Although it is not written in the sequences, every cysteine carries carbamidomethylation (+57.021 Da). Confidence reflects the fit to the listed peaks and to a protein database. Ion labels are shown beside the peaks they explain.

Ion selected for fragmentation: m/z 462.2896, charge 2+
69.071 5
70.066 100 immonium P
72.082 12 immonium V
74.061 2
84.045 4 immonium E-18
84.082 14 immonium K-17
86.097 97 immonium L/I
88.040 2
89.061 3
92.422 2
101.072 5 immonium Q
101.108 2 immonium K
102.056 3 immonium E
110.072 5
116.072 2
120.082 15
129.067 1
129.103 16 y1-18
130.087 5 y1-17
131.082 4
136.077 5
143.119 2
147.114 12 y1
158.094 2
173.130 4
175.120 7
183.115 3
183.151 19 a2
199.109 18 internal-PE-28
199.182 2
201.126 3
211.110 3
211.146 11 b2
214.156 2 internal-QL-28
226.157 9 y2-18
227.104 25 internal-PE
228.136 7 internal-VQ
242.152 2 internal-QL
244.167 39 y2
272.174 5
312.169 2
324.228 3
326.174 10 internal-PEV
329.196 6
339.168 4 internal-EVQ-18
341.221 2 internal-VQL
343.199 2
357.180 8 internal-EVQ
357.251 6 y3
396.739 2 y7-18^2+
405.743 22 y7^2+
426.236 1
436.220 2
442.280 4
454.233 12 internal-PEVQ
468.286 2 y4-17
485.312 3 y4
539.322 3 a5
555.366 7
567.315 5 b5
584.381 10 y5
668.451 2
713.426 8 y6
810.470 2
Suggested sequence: IPEVQLPK 50%; LPEVQLPK 50%
Neutral mass: 922.565 Da

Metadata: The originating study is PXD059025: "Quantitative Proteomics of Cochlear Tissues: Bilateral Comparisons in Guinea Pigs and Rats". The study's record names Rattus norvegicus and Cavia porcellus. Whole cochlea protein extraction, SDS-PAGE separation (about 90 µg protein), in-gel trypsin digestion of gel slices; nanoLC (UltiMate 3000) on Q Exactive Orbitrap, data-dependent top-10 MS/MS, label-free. Recorded for this sample: run type: fraction series; material: cochlea (whole tissue); health: healthy; extract: SDS-PAGE in-gel trypsin digest; fraction: gel slice 2. Digestion enzyme: trypsin. Acquired on Q Exactive with HCD.